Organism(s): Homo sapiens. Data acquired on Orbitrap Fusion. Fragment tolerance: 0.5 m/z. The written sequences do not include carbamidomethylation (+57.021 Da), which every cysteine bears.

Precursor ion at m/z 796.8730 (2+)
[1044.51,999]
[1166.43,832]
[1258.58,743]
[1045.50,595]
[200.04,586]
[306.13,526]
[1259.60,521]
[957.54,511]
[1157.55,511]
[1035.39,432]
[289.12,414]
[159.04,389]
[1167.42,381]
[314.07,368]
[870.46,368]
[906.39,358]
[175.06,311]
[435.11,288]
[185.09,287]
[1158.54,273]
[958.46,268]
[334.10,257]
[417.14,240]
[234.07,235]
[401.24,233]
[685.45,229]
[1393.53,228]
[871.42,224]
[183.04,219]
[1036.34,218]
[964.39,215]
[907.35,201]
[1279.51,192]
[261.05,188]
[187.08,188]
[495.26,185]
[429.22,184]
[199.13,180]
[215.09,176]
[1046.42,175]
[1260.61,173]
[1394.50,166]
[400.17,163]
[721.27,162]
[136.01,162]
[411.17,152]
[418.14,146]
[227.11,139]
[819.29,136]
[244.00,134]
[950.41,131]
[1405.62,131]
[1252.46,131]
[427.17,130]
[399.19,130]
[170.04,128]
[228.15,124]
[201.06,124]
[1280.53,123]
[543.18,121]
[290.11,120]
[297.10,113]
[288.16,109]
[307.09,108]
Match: AQNIMESFENPFR[+10.0083]
Probability correct: 99%
Mods: a heavy SILAC label on R13 | Chemical formula: C63[13C]6H103N15[15N]4O22S | Calculated monoisotopic mass: 1591.7328 Da | Explained intensity: 32% | From protein: Exosome complex component 10 (EXOSC10, Q01780) | Residues: 681-693
Fragment assignments: 1166.43 is y9; 200.04 is b2; 1035.39 is y8; 1167.42 is y9 M+1; 314.07 is b3; 906.39 is y7; 185.09 is y1; 1393.53 is y11; 183.04 is b2-NH3; 1036.34 is y8 M+1; 907.35 is y7 M+1; 1279.51 is y10; 429.22 is y3; 1394.50 is y11 M+1; 411.17 is y3-H2O; 819.29 is y6; 427.17 is b4; 399.19 is a4; 1280.53 is y10 M+1; 543.18 is y4; 297.10 is b3-NH3